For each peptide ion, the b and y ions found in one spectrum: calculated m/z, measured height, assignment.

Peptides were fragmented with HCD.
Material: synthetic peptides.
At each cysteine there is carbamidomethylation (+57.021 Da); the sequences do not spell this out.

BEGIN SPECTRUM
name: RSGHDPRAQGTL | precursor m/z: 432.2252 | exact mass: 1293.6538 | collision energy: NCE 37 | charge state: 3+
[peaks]
742.42=9 <y7+>
650.30=1 <b6+>
645.37=1 <y6+>
582.29=1 <b11++>
553.25=100 <b5+>
531.76=6 <b10++>
503.25=3 <b9++>
439.22=4 <b8++>
438.22=9 <b4+>
403.70=2 <b7++>
301.16=11 <b3+>
277.13=12 <b5++>
244.14=1 <b2+>
233.15=4 <y2+>
219.61=13 <b4++>
132.10=18 <y1+>
END SPECTRUM

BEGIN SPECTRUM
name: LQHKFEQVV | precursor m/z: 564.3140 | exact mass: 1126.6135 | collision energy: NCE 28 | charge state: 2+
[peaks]
1010.54=10 <b8+>
911.47=45 <b7+>
886.48=75 <y7+>
783.41=15 <b6+>
749.42=17 <y6+>
654.37=7 <b5+>
621.32=2 <y5+>
507.77=8 <y8++>
507.30=9 <b4+>
505.77=100 <b8++>
474.26=9 <y4+>
456.24=64 <b7++>
443.74=27 <y7++>
392.21=6 <b6++>
379.21=21 <b3+>
345.21=3 <y3+>
242.15=38 <b2+>
217.15=26 <y2+>
118.09=9 <y1+>
END SPECTRUM

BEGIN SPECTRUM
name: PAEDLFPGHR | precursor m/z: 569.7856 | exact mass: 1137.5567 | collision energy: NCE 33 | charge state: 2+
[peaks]
1041.51=47 <y9+>
970.47=54 <y8+>
841.43=40 <y7+>
726.40=38 <y6+>
673.32=8 <b6+>
613.32=53 <y5+>
526.25=17 <b5+>
521.26=7 <y9++>
485.74=4 <y8++>
466.25=100 <y4+>
413.17=49 <b4+>
369.20=19 <y3+>
298.14=30 <b3+>
175.12=27 <y1+>
169.10=65 <b2+>
END SPECTRUM

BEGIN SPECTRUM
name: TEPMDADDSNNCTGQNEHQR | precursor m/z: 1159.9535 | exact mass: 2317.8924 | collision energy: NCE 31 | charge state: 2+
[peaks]
1860.72=7 <y16+>
1745.69=10 <y15+>
1559.63=12 <y13+>
1444.60=18 <y12+>
1243.52=12 <y10+>
1129.48=13 <y9+>
1044.91=100 <y18++>
969.45=19 <y8+>
873.35=9 <y15++>
868.40=28 <y7+>
683.32=18 <y5+>
569.28=10 <y4+>
440.24=27 <y3+>
303.18=26 <y2+>
231.10=11 <b2+>
175.12=18 <y1+>
END SPECTRUM

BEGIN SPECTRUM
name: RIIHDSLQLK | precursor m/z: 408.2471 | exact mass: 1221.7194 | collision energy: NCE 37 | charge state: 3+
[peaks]
963.54=4 <b8+>
835.48=14 <b7+>
722.39=21 <b6+>
703.40=7 <y6+>
635.36=17 <b5+>
588.37=6 <y5+>
520.34=19 <b4+>
501.34=2 <y4+>
482.27=2 <b8++>
420.73=2 <y7++>
418.24=8 <b7++>
388.26=2 <y3+>
383.28=90 <b3+>
361.70=100 <b6++>
318.18=80 <b5++>
270.19=31 <b2+>
260.67=36 <b4++>
260.20=14 <y2+>
147.11=30 <y1+>
END SPECTRUM

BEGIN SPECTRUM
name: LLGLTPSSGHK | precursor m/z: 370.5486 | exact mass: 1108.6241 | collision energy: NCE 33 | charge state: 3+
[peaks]
883.46=7 <y9+>
713.36=22 <y7+>
612.31=100 <y6+>
515.26=38 <y5+>
428.23=18 <y4+>
357.18=18 <y7++>
306.66=30 <y6++>
284.20=18 <b3+>
227.18=16 <b2+>
147.11=34 <y1+>
END SPECTRUM

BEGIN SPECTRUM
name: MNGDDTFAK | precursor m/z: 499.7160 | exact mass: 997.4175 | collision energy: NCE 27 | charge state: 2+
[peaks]
867.38=97 <y8+>
753.34=100 <y7+>
696.32=8 <y6+>
581.29=19 <y5+>
533.17=1 <b5+>
466.27=12 <y4+>
434.20=3 <y8++>
418.14=1 <b4+>
365.22=8 <y3+>
303.11=3 <b3+>
246.09=26 <b2+>
218.15=12 <y2+>
147.11=11 <y1+>
END SPECTRUM